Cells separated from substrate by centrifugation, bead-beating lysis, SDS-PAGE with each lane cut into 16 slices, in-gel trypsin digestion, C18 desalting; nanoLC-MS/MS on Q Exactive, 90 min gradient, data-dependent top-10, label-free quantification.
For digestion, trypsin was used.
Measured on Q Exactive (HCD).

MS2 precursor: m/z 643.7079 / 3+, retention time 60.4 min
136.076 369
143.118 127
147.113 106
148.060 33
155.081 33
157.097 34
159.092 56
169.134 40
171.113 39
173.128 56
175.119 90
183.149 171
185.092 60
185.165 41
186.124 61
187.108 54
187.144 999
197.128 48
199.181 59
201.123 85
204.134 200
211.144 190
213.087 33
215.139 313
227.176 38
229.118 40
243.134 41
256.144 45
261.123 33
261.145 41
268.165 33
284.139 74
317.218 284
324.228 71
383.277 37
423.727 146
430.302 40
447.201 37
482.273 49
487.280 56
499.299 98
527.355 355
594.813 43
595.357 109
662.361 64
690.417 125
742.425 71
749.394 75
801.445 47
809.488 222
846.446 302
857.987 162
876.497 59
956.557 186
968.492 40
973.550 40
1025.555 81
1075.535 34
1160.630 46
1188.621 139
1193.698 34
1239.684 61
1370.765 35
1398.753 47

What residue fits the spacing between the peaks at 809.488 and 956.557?
The gap is 147.069, which matches phenylalanine (F), residue mass 147.068.

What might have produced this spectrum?
TLLLRPDFPWYPILGK (confidence 99%)

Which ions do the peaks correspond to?
136.076 (imm. Y), 143.118 (LG-28 internal), 147.113 (y1), 159.092 (imm. W), 171.113 (LG internal), 183.149 (PI-28 internal), 185.092 (PD-28 internal), 186.124 (y2-18), 187.108 (y2-17), 187.144 (a2), 197.128 (b2-18), 199.181 (LL-28 internal), 204.134 (y2), 211.144 (PI internal), 213.087 (PD internal), 215.139 (b2), 227.176 (LL internal), 256.144 (PW-28 internal), 261.123 (YP internal), 284.139 (PW internal), 317.218 (y3), 324.228 (PIL internal), 383.277 (LLR internal), 430.302 (y4), 447.201 (PWY internal), 482.273 (LRPD internal), 487.280 (y8^2), 527.355 (y5), 690.417 (y6), 801.445 (y13^2), 809.488 (b7), 857.987 (y14^2), 876.497 (y7), 956.557 (b8), 973.550 (y8), 1239.684 (b10)

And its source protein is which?
Uncharacterized protein (Cthe_0820, A3DDM6, Acetivibrio thermocellus), residues 397 to 412.

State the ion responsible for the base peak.
Peak m/z 187.144 -> a2: the first 2 residues (TL), charge 1+, minus CO.